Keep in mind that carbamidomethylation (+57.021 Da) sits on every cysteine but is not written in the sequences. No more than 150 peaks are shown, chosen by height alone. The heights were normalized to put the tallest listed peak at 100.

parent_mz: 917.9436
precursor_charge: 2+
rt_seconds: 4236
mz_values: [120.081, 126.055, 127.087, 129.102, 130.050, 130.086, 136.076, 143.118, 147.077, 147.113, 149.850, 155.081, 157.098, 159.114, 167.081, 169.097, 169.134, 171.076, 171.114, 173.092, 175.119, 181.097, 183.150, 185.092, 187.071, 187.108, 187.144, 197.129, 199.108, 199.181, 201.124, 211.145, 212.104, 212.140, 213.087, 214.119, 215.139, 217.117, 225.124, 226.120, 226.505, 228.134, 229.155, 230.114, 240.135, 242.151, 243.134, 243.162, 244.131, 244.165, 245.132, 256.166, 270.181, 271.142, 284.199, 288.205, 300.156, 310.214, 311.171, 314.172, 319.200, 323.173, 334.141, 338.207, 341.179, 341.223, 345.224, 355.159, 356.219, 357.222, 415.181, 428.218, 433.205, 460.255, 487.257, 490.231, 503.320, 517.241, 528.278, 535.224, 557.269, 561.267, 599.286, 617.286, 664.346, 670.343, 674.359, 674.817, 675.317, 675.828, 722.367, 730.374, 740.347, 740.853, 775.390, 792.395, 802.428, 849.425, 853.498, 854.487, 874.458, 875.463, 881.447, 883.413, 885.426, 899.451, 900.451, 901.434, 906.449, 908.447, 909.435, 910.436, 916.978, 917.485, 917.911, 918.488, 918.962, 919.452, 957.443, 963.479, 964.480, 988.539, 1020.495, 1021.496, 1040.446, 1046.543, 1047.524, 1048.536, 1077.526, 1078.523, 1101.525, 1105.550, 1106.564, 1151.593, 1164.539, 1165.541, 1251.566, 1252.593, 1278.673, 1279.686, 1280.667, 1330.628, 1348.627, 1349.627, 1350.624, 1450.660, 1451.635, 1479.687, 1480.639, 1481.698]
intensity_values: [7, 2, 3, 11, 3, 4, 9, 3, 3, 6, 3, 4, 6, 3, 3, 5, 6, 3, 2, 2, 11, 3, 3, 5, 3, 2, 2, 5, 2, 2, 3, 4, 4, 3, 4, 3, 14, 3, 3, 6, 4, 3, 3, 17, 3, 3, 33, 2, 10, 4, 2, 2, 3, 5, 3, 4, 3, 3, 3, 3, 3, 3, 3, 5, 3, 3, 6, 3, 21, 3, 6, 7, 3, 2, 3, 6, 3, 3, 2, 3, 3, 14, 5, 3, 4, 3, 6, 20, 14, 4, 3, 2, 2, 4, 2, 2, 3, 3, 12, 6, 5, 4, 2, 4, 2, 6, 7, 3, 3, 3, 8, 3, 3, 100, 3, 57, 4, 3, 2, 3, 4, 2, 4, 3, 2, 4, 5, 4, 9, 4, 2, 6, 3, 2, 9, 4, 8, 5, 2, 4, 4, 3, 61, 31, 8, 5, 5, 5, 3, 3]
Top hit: ELLMPSSGGGGGGAGFDVAR
Match probability: 0.99
Next best: none in contention
PTMs: none
Calculated monoisotopic mass: 1833.8679 Da
Precursor error: +2.6 ppm
Protein: GTP-binding protein rbg1 (RBG1, A0ABP0E0X3)
Protein positions: 44-63
Assigned peaks:
1348.627: y(16)
243.134: b(2)
1349.627: y(16) 13C
356.219: b(3)
674.817: y(16) 2+
675.317: y(16) 2+ 13C
215.139: a(2)
175.119: y(1)
1164.539: y(14)
1077.526: y(13)
909.435: precursor-NH3 2+
1350.624: y(16) 13C2
1251.566: y(15)
120.081: immonium F
345.224: y(3)
157.098: int PS-CO
338.207: b(3)-H2O
1479.687: y(17)
185.092: int PS
1165.541: y(14) 13C
664.346: y(6)
1078.523: y(13) 13C
1020.495: y(12)
906.449: y(10)
617.286: y(15)-H2O 2+
225.124: b(2)-H2O
357.222: b(3) 13C
143.118: int VA-CO
1330.628: y(16)-H2O
167.081: int PS-H2O
963.479: y(11)
849.425: y(9)
487.257: b(4)
1021.496: y(12) 13C
775.390: y(8)-NH3
792.395: y(8)
245.132: int LM
171.114: int VA
460.255: y(4)
740.347: y(17) 2+

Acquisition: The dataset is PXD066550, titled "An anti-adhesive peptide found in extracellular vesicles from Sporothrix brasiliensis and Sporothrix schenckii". Derived from Sporothrix sp. Protease: trypsin. Data were collected with HCD fragmentation on Orbitrap Exploris 480.